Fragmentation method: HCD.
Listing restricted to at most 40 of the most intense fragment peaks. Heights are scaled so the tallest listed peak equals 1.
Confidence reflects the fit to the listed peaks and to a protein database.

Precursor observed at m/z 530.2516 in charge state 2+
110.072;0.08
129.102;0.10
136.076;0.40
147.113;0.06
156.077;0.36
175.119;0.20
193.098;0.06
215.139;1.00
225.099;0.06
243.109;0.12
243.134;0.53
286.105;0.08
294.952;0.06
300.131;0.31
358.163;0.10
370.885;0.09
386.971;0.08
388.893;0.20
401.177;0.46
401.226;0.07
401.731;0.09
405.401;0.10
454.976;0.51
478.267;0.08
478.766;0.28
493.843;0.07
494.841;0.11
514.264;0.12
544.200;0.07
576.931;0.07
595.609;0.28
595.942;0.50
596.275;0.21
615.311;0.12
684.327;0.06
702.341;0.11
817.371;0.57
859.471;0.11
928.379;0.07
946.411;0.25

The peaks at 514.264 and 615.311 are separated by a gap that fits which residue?
The residue matching the gap of 101.047 is threonine (T), residue mass 101.048.

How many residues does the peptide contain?
Its length is 10 residues.

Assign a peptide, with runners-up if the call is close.
LEDSTITGSH (prob. 99%)

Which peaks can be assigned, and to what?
[(110.072, "H immonium"), (156.077, "y(1)"), (215.139, "a(2)"), (225.099, "y(2)-H2O"), (243.109, "y(2)"), (243.134, "b(2)"), (300.131, "y(3)"), (358.163, "b(3)"), (401.177, "y(4)"), (514.264, "y(5)"), (615.311, "y(6)"), (684.327, "y(7)-H2O"), (702.341, "y(7)"), (817.371, "y(8)"), (946.411, "y(9)")]

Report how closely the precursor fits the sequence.
theoretical_mz=530.2513; error=+0.6 ppm.